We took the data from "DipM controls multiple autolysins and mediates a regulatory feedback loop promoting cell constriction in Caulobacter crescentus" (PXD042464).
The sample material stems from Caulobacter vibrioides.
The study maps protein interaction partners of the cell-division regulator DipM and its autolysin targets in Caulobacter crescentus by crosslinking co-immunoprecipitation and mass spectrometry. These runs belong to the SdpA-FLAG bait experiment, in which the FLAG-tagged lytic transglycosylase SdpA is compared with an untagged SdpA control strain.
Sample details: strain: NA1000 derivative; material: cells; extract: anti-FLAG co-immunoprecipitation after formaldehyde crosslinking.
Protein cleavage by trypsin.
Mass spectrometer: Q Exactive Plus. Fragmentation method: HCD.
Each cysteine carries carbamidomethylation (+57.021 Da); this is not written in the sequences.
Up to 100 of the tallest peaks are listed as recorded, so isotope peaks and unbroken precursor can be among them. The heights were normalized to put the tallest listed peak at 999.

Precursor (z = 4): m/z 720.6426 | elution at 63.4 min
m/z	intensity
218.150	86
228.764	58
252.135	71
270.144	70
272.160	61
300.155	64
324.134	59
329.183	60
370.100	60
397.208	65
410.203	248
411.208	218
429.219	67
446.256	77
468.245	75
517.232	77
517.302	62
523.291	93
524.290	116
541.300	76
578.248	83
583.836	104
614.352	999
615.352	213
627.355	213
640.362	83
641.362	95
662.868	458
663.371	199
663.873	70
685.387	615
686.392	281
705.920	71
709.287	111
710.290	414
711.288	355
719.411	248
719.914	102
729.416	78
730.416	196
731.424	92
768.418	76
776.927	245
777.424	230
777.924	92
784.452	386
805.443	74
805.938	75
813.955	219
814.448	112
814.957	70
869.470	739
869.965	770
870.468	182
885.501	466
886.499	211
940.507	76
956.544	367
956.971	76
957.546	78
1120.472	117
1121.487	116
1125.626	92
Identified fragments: 614.35 y6 | 869.97 b16++ 13C | 869.47 b16++ | 685.39 y7 | 885.50 y9 | 662.87 b12++ | 784.45 y8 | 956.54 y10 | 686.39 y7 13C | 776.93 b14++ | 777.42 b14++ 13C | 627.36 b11++ | 615.35 y6 13C | 886.50 y9 13C | 663.37 b12++ 13C | 870.47 b16++ 13C2 | 583.84 b10++ | 777.92 b14++ 13C2 | 218.15 y2 | 957.55 y10 13C | 446.26 y4 | 768.42 b14-NH3++ | 805.94 b15++ 13C | 468.25 internal-PAVEA | 805.44 b15++ | 663.87 b12++ 13C2 | 397.21 internal-PAVE | 300.16 internal-ALD | 517.30 y5 | 272.16 internal-VAT | 329.18 y3-H2O
Best candidate: KVATVRPDWLSALDGQWATVAPAVEAK
Conf.: near certain
Other contenders: -
Modified residues: none; Elemental formula: C131H207N35O38; Monoisotopic mass: 2878.5341 Da; Precursor mass error: +2.5 ppm; Backbone bonds with an ion: 14 of 26; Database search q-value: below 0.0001; Protein match: 2-oxoglutarate dehydrogenase E1 component (sucA, A0A0H3C4B5); Location: 71-97; Stretches of unproven order: K1-L10, L13-D14, V24-E25, A26-K27